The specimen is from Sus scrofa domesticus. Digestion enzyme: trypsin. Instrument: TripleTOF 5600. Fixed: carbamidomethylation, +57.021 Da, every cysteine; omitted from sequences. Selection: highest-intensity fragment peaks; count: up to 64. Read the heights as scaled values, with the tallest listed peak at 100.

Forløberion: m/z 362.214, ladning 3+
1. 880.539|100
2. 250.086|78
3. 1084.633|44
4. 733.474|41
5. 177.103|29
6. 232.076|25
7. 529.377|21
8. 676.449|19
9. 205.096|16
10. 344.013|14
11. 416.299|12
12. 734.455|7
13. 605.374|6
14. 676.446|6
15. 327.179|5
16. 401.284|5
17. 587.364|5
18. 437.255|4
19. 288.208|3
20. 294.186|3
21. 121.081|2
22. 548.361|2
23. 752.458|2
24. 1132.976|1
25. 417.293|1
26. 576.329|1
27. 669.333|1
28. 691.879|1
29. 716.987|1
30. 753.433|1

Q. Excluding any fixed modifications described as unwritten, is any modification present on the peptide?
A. No modifications to list.

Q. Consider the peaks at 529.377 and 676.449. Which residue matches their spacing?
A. The gap comes to 147.072. The residue that fits is phenylalanine (F), residue mass 147.068.

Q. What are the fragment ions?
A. {"416.299": "y(3) +LRK", "529.377": "y(4) +L", "676.449": "y(5) +F", "733.474": "y(6) +G", "880.539": "y(7) +F", "294.186": "y(7)+++", "205.096": "b(2) +GF", "669.333": "b(6)", "177.103": "a(2)", "1084.633": "precursor"}

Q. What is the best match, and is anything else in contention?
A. {"GFFGFLLRK": 0.99}